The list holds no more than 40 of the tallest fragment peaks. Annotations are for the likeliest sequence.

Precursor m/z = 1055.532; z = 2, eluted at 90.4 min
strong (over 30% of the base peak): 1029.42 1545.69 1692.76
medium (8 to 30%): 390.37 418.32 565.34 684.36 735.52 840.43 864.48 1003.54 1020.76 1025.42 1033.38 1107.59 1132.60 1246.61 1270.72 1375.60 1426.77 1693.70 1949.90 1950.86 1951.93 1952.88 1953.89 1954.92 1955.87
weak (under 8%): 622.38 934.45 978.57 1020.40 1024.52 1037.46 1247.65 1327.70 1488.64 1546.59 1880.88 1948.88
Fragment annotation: y14 1692.76 | y13 1545.69 | b1 418.32 | y10 1246.61 | y8 1003.54 | y14 iso1 1693.70 | b10 1426.77 | y11 1375.60 | b5 864.48 | b7 1107.59 | b8 1270.72 | y7 840.43 | b2 565.34 | y5 684.36 | b4 735.52 | a1 390.37 | y9 1132.60 | b3 622.38 | y12 1488.64 | y13 iso1 1546.59 | b9 1327.70 | y10 iso1 1247.65 | b6 978.57
Candidates:
1. [+304.2071]-IFGLENEYGVTC[+57.0215]TFR | 0.99
Modified residues: a TMTpro tag on the N-terminus and carbamidomethylation on C12; Elemental formula: C89[13C]7H145N21[15N]2O28S; Theoretical neutral mass: 2109.0526 Da; Bonds covered: 10 of 14; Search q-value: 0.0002; Protein match: Pup--protein ligase (pafA, A0ABY3WNA6); Protein positions: 5-19; Protein's organism: Streptomyces formicae; Measured neutral mass: 2109.049 Da; Residues the ladder does not order: T11-R15

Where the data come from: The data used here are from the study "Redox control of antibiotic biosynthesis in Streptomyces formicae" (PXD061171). Taxon: Streptomyces formicae. Protease for the digest: trypsin. Data were collected with CID fragmentation on Orbitrap Eclipse. Fragment masses are of low resolution, good to about 0.5 m/z.